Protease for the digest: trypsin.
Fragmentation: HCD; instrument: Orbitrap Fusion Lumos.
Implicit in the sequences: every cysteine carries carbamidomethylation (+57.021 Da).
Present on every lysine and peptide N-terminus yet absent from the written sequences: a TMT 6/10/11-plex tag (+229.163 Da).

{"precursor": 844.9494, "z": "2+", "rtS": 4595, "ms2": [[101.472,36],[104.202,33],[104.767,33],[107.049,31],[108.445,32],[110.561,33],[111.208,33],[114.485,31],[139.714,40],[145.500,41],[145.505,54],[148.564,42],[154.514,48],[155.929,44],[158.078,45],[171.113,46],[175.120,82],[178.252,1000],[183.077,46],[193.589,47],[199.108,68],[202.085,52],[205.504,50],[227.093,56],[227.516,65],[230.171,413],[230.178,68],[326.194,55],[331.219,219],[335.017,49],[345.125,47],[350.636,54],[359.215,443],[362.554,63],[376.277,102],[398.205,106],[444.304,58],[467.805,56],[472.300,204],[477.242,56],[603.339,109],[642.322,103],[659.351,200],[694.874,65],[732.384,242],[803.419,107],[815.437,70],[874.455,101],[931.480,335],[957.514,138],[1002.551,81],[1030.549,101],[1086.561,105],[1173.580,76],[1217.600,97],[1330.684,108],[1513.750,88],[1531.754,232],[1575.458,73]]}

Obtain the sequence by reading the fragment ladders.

For the precursor at m/z 844.9494 in charge state 2+, the neutral mass is 1687.884 Da.

y ions: C-terminus first, starting mass water plus a proton (19.018):
y1 175.120: +156.102 = R
y? 659.351: +484.231 = a gap (residues unknown)
y? 815.437: +156.086 = a gap that fits R, or G + V (order open)
y? 957.514: +142.077 = maybe A + A
y? 1086.561: +129.047 = E
y? 1217.600: +131.039 = M
y? 1330.684: +113.084 = L/I
From the last y ion up to MH+: 358.21 = E with the terminal +229.16

b ions: N-terminus first, starting mass one proton (1.007):
b1 359.215: +358.208 = E with the terminal +229.16
b2 472.300: +113.085 = L/I
b3 603.339: +131.039 = M
b4 732.384: +129.045 = E
b5 803.419: +71.035 = A
b6 874.455: +71.036 = A
b7 931.480: +57.025 = G
b8 1030.549: +99.069 = V

That gives ELMEAAGV(484.231 Da)R; these steps do not settle the rest. Leu and Ile weigh the same, so both are written L.

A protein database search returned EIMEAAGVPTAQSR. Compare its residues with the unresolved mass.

PTAQS accounts for the 484.231 gap (calc. 484.228).
Whole peptide: calculated 1687.877 Da, measured 1687.884.

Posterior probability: 99%
Labelled peaks: 171.113 is internal-PT-CO; 175.120 is y_1; 199.108 is internal-PT; 230.171 is intact tag; 331.219 is a_1; 359.215 is b_1; 398.205 is internal-PTAQ; 444.304 is a_2; 472.300 is b_2; 603.339 is b_3; 642.322 is y_6-NH3; 659.351 is y_6; 732.384 is b_4; 803.419 is b_5; 815.437 is y_8; 874.455 is b_6; 931.480 is b_7; 957.514 is y_10; 1002.551 is a_8; 1030.549 is b_8; 1086.561 is y_11; 1217.600 is y_12; 1330.684 is y_13